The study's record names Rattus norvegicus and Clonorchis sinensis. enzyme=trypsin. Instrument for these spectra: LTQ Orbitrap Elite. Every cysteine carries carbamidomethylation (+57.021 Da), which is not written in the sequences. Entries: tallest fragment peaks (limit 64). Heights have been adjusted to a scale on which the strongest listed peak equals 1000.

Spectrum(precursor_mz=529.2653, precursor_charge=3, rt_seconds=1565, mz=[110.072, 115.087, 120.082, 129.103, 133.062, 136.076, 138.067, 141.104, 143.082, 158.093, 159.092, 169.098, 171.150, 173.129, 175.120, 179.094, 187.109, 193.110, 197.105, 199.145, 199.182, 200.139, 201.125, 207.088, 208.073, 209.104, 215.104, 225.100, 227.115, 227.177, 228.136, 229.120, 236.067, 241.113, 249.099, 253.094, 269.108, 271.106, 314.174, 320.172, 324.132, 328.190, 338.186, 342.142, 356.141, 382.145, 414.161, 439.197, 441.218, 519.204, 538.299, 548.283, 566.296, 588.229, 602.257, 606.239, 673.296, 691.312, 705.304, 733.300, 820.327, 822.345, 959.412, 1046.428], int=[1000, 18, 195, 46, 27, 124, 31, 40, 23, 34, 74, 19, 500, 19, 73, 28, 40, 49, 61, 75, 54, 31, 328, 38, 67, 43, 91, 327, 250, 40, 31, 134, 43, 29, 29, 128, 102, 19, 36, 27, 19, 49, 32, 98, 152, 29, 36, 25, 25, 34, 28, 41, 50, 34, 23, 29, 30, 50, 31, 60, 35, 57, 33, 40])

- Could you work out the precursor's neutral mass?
  Neutral mass: 1584.774 Da; formula: (m/z − 1.00728) × 3.

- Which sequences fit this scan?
  #1 VVDLISHMYSVDHA (99%)

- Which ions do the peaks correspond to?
  110.072 (immonium H) | 136.076 (immonium Y) | 169.098 (internal SV-H2O) | 171.150 (a_2) | 173.129 (internal IS-CO) | 187.109 (internal SV) | 197.105 (internal SH-CO) | 199.145 (b_2) | 199.182 (internal LI-CO) | 201.125 (internal IS) | 207.088 (internal SH-H2O) | 209.104 (y_2-H2O) | 215.104 (internal VD) | 225.100 (internal SH) | 227.115 (y_2) | 227.177 (internal LI) | 229.120 (internal DL) | 241.113 (internal HM-CO) | 253.094 (internal DH) | 269.108 (internal HM) | 314.174 (b_3) | 320.172 (internal ISH-H2O) | 324.132 (y_3-H2O) | 328.190 (internal VDL) | 338.186 (internal ISH) | 342.142 (y_3) | 356.141 (internal SHM) | 382.145 (internal MYS) | 439.197 (internal SVDH) | 441.218 (y_4) | 519.204 (internal SHMY) | 673.296 (y_6-H2O) | 691.312 (y_6) | 822.345 (y_7) | 959.412 (y_8) | 1046.428 (y_9)

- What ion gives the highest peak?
  The peak at m/z 110.072 is assigned to immonium H, which represents the immonium ion of histidine.

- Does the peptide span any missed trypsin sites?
  No missed sites.